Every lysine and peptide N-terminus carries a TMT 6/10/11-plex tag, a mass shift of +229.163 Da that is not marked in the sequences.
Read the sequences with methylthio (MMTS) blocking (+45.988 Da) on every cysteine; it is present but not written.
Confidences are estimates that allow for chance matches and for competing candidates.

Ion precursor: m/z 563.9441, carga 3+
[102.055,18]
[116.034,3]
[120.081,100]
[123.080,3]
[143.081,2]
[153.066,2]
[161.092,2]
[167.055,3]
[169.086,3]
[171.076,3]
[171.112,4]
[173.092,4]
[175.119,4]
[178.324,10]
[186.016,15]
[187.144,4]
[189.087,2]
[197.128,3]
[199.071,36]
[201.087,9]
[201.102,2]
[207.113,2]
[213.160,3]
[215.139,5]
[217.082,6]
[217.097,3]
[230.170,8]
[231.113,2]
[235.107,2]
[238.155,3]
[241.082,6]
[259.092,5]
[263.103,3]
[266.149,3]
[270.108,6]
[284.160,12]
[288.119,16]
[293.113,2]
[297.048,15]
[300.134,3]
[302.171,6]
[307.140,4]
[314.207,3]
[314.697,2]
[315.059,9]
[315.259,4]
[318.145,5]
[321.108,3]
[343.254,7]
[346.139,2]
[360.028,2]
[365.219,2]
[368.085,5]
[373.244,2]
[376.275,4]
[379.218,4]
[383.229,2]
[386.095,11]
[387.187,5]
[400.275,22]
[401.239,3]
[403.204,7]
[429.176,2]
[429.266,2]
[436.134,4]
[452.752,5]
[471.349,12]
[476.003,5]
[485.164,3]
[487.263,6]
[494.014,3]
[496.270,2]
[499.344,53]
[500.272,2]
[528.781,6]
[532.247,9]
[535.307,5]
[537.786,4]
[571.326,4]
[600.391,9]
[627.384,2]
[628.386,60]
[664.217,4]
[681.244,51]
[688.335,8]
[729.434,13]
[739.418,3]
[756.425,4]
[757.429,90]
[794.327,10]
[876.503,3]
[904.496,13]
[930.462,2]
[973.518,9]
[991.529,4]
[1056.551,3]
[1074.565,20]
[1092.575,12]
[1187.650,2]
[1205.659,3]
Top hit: IGVEEFSTLVAES[Phospho] (very high)
Modified residues: phosphorylation on S13
Elemental formula: C69[13C]4H118N14[15N]O28P
Explained intensity: 70%
Backbone bonds with an ion: 12 of 12
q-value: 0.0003
Protein: Parvalbumin alpha (Pvalb, P32848)
Position in protein: 98-110
Organism: Mus musculus
Precursor neutral mass: 1688.810 Da
Order not fixed by the main ion series: none
Fragment assignments: 102.055 (imm(E)); 120.081 (imm(F)); 161.092 (ST-CO internal); 171.076 (ST-H2O internal); 171.112 (VA internal); 173.092 (AE-CO internal); 186.016 (y1); 187.144 (TL-CO internal); 189.087 (ST internal); 197.128 (TL-H2O internal); 201.087 (AE internal); 207.113 (FS-CO internal); 213.160 (LV internal); 215.139 (TL internal); 217.082 (y2-H3PO4); 217.097 (FS-H2O internal); 230.170 (intact tag); 235.107 (FS internal); 241.082 (EE-H2O internal); 259.092 (EE internal); 284.160 (STL-H2O internal); 288.119 (y3-H3PO4); 297.048 (y2-H2O); 302.171 (STL internal); 314.207 (TLV internal); 315.059 (y2); 315.259 (a1); 343.254 (b1); 368.085 (y3-H2O); 386.095 (y3); 387.187 (y4-H3PO4); 400.275 (b2); 401.239 (STLV internal); 471.349 (a3); 485.164 (y4); 499.344 (b3); 500.272 (y5-H3PO4); 600.391 (a4); 628.386 (b4); 729.434 (a5); 739.418 (b5-H2O); 757.429 (b5); 876.503 (a6); 904.496 (b6); 973.518 (b7-H2O); 991.529 (b7); 1074.565 (b8-H2O); 1092.575 (b8); 1187.650 (b9-H2O); 1205.659 (b9)

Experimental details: The sample was obtained from Mus musculus. Sample details: strain: C57BL/6J; material: quadriceps muscle; extract: TiO2 phosphopeptide enrichment (acetyl-lysine flow-through); sex: female; mixed groups: young, aged, aged + Corylin, pooled reference. The proteins were cleaved with trypsin. The peptides were measured on Orbitrap Fusion Lumos.